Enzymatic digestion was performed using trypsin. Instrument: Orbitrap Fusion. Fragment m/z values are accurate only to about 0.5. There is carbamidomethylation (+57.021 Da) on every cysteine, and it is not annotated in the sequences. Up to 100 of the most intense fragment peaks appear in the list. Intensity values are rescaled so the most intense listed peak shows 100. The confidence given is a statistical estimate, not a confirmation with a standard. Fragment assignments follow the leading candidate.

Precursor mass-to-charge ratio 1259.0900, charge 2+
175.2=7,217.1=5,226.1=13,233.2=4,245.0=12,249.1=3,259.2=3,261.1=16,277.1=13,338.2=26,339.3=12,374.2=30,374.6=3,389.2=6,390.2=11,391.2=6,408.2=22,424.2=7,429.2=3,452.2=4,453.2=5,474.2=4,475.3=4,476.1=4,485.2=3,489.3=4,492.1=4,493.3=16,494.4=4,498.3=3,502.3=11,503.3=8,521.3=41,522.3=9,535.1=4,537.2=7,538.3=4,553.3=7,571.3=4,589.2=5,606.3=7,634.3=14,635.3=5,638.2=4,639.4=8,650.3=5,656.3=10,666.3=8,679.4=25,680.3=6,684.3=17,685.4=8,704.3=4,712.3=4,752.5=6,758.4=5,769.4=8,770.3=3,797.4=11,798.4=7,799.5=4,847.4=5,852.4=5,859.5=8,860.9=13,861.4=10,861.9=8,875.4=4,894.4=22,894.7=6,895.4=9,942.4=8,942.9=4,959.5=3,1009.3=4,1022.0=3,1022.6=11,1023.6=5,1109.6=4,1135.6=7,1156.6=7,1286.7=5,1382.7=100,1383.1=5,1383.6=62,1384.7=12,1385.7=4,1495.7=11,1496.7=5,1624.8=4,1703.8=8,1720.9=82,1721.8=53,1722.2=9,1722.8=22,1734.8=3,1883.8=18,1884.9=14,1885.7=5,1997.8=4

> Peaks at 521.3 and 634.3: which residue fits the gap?
Observed 113.0, residue mass 113.1, matched to leucine or isoleucine (L/I).

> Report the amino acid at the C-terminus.
Arginine, i.e. R.

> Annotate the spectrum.
  175.2 y(1)
  217.1 a(2)
  245.0 b(2)
  338.2 y(2)
  374.2 b(3)
  453.2 y(3)
  493.3 a(4)
  521.3 b(4)
  522.3 b(4) 13C
  606.3 a(5)
  634.3 b(5)
  635.3 b(5) 13C
  679.4 y(5)
  680.3 y(5) 13C
  769.4 a(6)
  797.4 b(6)
  798.4 b(6) 13C
  860.9 y(14)²⁺
  894.4 y(7) or b(7)
  1009.3 y(8)
  1022.6 b(8)
  1023.6 b(8) 13C
  1135.6 b(9)
  1156.6 y(9)
  1382.7 y(11)
  1495.7 y(12)
  1496.7 y(12) 13C
  1703.8 y(14)-NH3
  1720.9 y(14)
  1721.8 y(14) 13C
  1883.8 y(15)
  1884.9 y(15) 13C

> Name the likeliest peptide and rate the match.
- IMEFIYPQIPEFDSQPEDYR: high

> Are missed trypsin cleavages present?
None were missed.

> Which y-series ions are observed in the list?
y1, y2, y3, y5, y8, y9, y11, y12, y14 and y15.

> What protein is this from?
Alkyl hydroperoxide reductase/ Thiol specific antioxidant/ Mal allergen (Nmar_1252, A9A1G9), residues 139 to 158.

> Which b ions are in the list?
b2, b3, b4, b5, b6, b8 and b9.